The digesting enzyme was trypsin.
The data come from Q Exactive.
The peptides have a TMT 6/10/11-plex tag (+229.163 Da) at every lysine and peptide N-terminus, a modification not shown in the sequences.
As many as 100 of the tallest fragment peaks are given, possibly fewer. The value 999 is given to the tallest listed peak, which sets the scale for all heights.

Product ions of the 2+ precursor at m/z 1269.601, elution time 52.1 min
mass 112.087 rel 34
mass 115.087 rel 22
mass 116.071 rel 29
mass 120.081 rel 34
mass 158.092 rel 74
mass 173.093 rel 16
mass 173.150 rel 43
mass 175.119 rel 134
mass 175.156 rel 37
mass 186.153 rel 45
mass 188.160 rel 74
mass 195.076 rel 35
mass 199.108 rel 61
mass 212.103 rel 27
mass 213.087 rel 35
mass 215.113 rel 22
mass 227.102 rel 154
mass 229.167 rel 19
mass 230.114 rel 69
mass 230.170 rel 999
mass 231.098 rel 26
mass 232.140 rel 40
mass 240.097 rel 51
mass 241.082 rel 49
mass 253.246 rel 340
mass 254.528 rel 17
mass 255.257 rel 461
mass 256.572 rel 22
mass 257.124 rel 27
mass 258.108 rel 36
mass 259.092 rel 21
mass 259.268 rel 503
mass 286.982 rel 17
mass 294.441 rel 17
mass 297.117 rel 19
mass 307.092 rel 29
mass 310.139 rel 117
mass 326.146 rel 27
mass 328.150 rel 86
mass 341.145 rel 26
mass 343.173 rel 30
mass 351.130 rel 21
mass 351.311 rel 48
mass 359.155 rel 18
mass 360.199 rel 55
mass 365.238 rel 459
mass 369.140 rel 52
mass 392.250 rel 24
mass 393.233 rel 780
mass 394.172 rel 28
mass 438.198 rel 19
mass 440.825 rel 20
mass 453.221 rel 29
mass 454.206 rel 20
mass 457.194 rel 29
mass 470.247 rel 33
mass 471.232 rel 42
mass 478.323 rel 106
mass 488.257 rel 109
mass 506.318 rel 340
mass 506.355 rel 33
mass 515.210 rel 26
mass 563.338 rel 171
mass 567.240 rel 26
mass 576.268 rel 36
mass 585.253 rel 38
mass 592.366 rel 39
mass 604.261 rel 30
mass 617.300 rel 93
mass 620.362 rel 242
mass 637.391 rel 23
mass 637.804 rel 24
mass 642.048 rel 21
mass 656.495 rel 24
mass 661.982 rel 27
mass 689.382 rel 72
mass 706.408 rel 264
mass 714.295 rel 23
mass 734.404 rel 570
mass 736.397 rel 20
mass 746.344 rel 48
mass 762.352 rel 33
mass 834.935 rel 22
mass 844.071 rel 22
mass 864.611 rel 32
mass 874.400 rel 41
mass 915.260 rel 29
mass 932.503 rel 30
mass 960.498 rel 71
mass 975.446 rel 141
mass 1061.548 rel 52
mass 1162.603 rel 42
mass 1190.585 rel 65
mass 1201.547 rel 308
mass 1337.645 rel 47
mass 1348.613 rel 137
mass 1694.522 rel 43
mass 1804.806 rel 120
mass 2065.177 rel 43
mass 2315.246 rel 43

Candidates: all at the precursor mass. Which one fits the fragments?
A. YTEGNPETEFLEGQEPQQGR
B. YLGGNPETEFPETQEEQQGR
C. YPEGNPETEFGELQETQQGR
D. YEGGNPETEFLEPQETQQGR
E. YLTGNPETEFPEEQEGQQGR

Answer: B

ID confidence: 99%
Annotated peaks: 112.087 = imm R-NH3, 120.081 = imm F, 158.092 = y1-NH3, 175.119 = y1, 199.108 = internal PE-CO, 212.103 = internal NP, 213.087 = internal ET-H2O, 215.113 = y2-NH3, 227.102 = internal PE, 230.114 = internal TQ, 230.170 = whole tag, 231.098 = internal ET, 232.140 = y2, 240.097 = internal QE-H2O, 241.082 = internal EE-H2O, 257.124 = internal QQ, 258.108 = internal QE, 259.092 = internal EE, 310.139 = internal PET-H2O, 326.146 = internal GGNP, 328.150 = internal PET, 341.145 = internal NPE, 343.173 = y3-NH3, 359.155 = internal ETQ, 360.199 = y3, 365.238 = a1, 393.233 = b1, 457.194 = internal PETE, 470.247 = y4-H2O, 471.232 = y4-NH3, 478.323 = a2, 488.257 = y4, 506.318 = b2, 515.210 = internal QEEQ, 563.338 = b3, 585.253 = internal PETQE, 592.366 = a4, 604.261 = internal PETEF, 617.300 = y5, 620.362 = b4, 706.408 = a5, 714.295 = internal PETQEE, 734.404 = b5, 746.344 = y6, 874.400 = y7, 932.503 = a7, 960.498 = b7, 975.446 = y8, 1061.548 = b8, 1190.585 = b9, 1201.547 = y10, 1337.645 = b10, 1348.613 = y11, 1804.806 = y15